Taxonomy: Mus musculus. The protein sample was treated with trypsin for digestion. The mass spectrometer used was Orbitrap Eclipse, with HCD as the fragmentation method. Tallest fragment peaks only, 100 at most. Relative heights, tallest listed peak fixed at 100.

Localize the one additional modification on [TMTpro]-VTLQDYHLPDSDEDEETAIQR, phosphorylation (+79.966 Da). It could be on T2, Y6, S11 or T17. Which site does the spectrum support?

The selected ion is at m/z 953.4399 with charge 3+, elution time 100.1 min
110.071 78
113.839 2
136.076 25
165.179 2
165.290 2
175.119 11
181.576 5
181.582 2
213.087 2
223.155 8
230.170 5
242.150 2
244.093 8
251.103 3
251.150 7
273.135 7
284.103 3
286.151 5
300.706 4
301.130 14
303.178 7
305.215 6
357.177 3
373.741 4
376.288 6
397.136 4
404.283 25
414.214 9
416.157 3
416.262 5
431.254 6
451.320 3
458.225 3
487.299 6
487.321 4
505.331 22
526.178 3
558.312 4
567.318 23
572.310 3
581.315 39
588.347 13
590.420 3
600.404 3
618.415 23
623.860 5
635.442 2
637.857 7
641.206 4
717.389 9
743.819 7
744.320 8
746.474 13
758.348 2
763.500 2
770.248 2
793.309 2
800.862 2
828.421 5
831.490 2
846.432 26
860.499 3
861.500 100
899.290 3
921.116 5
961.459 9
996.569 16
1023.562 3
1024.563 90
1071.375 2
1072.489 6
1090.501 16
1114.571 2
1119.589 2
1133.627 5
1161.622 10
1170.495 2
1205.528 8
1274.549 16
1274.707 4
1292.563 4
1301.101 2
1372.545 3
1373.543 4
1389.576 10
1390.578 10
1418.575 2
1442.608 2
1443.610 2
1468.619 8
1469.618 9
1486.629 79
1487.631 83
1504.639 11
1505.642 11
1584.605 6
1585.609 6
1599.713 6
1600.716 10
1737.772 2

The residue carrying it is S11: [TMTpro]-VTLQDYHLPDS[Phospho]DEDEETAIQR. The evidence from b7++ at 581.315, b6 at 1024.563 and b7 at 1161.622 fits S11 and not Y6. ion(s): y5 at 588.347, y7 at 846.432 and y9 at 1090.501 | fits: S11 | does not fit: T17. Ion evidence (b7++ at 581.315, b5 at 861.500 and b6 at 1024.563) fits S11, not T2.

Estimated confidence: confident, 99%
Fragment annotation: 175.12 y1, 303.18 y2, 416.26 y3, 487.30 y4, 588.35 y5, 717.39 y6, 846.43 y7, 961.46 y8, 1090.50 y9, 1205.53 y10, 1584.61 y13, 404.28 b1, 505.33 b2, 618.42 b3, 746.47 b4, 861.50 b5, 1024.56 b6, 1161.62 b7, 581.32 b7++, 1274.71 b8, 637.86 b8++, 286.15 y2-NH3, 828.42 y7-H2O, 1072.49 y9-H2O, 1274.55 y11-H3PO4, 1389.58 y12-H3PO4, 1486.63 y13-H3PO4, 743.82 y13-H3PO4++, 1599.71 y14-H3PO4, 487.32 b2-H2O, 600.40 b3-H2O, 572.31 b7-H2O++, 376.29 a1, 590.42 a3, 996.57 a6, 1133.63 a7, 213.09 PD internal, 223.16 HL-CO internal, 242.15 LQ internal, 244.09 QD internal, 251.15 HL internal, 273.14 YH-CO internal, 301.13 YH internal, 357.18 LQD internal, 414.21 YHL internal, 416.16 DYH internal, 458.23 TLQD internal, 110.07 imm(H), 136.08 imm(Y), 305.22 whole tag, 744.32 y13-H3PO4++ M+1, 1390.58 y12-H3PO4 M+1, 1487.63 y13-H3PO4 M+1, 1585.61 y13 M+1, 1600.72 y14-H3PO4 M+1